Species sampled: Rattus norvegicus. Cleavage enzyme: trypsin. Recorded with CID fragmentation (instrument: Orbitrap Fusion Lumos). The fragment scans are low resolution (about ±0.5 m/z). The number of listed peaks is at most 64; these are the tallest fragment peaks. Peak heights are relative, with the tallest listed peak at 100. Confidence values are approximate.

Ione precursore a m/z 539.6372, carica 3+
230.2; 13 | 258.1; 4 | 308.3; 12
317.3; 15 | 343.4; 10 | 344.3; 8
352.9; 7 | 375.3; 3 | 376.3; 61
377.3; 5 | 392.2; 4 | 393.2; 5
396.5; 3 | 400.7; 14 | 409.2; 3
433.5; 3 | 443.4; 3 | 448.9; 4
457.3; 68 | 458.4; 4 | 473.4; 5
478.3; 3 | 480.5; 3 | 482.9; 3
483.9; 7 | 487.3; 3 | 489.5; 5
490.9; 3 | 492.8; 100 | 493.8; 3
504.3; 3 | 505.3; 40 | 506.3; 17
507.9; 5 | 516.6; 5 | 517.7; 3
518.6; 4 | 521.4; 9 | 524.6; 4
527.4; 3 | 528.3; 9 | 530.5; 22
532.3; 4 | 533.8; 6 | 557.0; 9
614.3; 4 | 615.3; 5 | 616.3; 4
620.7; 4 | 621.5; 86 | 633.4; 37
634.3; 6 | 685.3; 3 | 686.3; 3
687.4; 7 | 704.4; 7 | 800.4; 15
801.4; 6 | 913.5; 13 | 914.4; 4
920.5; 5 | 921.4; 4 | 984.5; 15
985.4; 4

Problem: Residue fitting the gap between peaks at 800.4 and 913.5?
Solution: Observed difference: 113.1. Matching residue: leucine or isoleucine (L/I). Residue mass: 113.1.

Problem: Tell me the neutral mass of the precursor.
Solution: M = (m/z − 1.00728) × 3 = 1615.890 Da.

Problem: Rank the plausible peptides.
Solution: {"[+229.1629]-GQAQADLAQEK[+229.1629]": 0.99}

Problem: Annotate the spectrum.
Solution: y(3)++ = 317.3, b(5)++ = 343.4, y(1) = 376.3, y(1) isotope = 377.3, y(5)++ = 409.2, b(7)++ = 457.3, y(2)-H2O = 487.3, b(8)++ = 492.8, y(2) = 505.3, y(2) isotope = 506.3, b(9)++ = 557.0, b(4) = 614.3, b(10)++ = 621.5, y(3) = 633.4, y(3) isotope = 634.3, y(4)-NH3 = 687.4, y(4) = 704.4, b(6) = 800.4, b(6) isotope = 801.4, b(7) = 913.5, b(7) isotope = 914.4, b(8) = 984.5, b(8) isotope = 985.4

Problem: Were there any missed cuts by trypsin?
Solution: Zero.

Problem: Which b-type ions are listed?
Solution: b4, b5, b6, b7, b8, b9 and b10.

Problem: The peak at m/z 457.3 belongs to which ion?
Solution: What appears at m/z 457.3 is b(7)++, namely the first 7 residues (GQAQADL), charge 2+.

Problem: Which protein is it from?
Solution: Nuclear mitotic apparatus protein 1 (Numa1, F1LW91), residues 1001 to 1011.